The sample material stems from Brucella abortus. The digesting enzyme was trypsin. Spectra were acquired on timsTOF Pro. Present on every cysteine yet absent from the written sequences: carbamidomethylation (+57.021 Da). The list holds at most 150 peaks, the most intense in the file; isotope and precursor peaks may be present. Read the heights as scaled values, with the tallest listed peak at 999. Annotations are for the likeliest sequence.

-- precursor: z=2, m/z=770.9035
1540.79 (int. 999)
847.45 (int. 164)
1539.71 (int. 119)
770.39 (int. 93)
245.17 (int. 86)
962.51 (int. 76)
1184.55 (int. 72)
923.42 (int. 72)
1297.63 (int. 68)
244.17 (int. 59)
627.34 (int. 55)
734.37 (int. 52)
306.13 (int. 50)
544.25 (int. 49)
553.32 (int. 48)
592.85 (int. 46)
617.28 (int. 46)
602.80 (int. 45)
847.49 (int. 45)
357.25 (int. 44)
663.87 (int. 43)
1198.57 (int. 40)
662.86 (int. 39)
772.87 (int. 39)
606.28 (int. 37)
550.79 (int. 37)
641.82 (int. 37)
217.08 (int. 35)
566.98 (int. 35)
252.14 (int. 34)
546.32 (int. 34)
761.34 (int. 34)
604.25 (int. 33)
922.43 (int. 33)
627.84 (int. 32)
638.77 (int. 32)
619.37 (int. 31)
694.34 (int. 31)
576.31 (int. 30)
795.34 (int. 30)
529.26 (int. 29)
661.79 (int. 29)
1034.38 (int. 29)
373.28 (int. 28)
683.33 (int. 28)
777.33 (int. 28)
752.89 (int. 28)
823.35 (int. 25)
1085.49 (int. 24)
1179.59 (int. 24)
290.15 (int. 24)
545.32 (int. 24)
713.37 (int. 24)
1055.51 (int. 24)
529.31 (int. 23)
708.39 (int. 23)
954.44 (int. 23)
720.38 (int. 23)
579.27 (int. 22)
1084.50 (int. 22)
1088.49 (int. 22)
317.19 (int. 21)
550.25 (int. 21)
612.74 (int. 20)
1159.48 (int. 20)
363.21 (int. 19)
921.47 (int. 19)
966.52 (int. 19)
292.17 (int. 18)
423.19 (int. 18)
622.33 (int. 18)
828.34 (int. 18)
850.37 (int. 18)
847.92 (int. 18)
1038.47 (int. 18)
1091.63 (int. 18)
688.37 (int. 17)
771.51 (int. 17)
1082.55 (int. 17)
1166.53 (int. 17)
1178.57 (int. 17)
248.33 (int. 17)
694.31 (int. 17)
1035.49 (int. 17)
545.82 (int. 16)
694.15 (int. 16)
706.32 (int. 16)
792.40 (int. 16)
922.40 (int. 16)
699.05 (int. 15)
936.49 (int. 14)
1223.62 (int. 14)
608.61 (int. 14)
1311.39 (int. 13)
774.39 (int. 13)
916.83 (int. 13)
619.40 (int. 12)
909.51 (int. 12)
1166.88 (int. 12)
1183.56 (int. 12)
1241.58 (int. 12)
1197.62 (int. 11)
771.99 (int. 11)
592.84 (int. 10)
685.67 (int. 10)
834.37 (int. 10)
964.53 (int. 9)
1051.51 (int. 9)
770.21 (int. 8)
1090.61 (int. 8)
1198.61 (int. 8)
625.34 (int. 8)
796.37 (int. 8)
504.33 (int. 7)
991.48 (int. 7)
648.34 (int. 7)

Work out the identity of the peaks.
1540.79: p | 962.51: y8 | 1184.55: b10 | 1297.63: b11 | 244.17: y2 | 627.34: y10^2+ | 847.49: y7 | 357.25: y3 | 662.86: y11^2+ | 217.08: b2 | 627.84: y10^2+ 13C | 619.37: y5 | 823.35: b7 | 1085.49: b9 | 720.38: y12^2+ | 579.27: b5 | 1166.53: b10-18 | 694.31: b6 | 922.40: b8 | 1090.61: y9

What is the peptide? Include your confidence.
1. TDAYKN[+0.9840]EVYVLPK, 0.99

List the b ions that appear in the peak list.
b2, b5, b6, b7, b8, b9, b10 and b11.

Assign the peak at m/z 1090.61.
The peak at m/z 1090.61 belongs to y9, i.e. the last 9 residues (KNEVYVLPK), charge 1+.

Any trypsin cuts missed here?
Missed after K5; count 1.

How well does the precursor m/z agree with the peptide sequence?
The computed m/z is 770.8983; the error is therefore +6.7 ppm.